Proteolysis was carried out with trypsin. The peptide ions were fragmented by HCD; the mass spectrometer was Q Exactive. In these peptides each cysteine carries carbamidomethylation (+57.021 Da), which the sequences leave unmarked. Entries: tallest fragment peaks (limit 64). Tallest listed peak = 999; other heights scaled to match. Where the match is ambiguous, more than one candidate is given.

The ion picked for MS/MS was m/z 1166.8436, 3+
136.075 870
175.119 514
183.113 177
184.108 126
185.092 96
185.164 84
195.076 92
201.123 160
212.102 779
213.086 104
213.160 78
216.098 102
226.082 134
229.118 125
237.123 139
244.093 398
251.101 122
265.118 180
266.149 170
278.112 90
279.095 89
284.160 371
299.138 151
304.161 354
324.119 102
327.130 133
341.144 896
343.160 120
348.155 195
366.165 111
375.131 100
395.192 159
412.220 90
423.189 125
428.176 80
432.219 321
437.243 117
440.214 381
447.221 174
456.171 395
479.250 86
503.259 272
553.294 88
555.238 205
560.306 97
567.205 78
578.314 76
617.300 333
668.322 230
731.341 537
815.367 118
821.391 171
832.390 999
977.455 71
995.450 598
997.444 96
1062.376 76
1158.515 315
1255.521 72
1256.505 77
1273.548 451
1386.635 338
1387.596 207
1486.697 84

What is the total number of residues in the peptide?
29 amino acid residues.

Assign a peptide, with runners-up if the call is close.
1. VTTYINEMAENYEDPNEVIDYYTNNAQER - secure

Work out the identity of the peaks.
175.119 -> y_1, 304.161 -> y_2, 432.219 -> y_3, 503.259 -> y_4, 617.300 -> y_5, 731.341 -> y_6, 832.390 -> y_7, 995.450 -> y_8, 1158.515 -> y_9, 1273.548 -> y_10, 1386.635 -> y_11, 201.123 -> b_2, 578.314 -> b_5, 815.367 -> y_7-NH3, 1255.521 -> y_10-H2O, 1256.505 -> y_10-NH3, 183.113 -> b_2-H2O, 284.160 -> b_3-H2O, 447.221 -> b_4-H2O, 560.306 -> b_5-H2O, 184.108 -> internal PN-CO, 185.092 -> internal DP-CO, 185.164 -> internal VI-CO, 212.102 -> internal PN, 213.086 -> internal DP, 213.160 -> internal VI, 216.098 -> internal TN, 226.082 -> internal NE-H2O, 229.118 -> internal EV, 237.123 -> internal TY-CO, 244.093 -> internal NE, 251.101 -> internal DY-CO, 265.118 -> internal TY, 278.112 -> internal NY, 279.095 -> internal DY, 327.130 -> internal DPN, 341.144 -> internal PNE, 343.160 -> internal NEV, 348.155 -> internal TTY-H2O, 366.165 -> internal TTY, 375.131 -> internal NEM, 440.214 -> internal PNEV, 456.171 -> internal EDPN, 479.250 -> internal TTYI, 553.294 -> internal PNEVI, 668.322 -> internal PNEVID, 136.075 -> imm. Y

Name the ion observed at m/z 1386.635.
The m/z 1386.635 peak is y_11, meaning the last 11 residues (IDYYTNNAQER), charge 1+.

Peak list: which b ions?
b2 and b5.

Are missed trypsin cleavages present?
No.

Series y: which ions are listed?
y1, y2, y3, y4, y5, y6, y7, y8, y9, y10 and y11.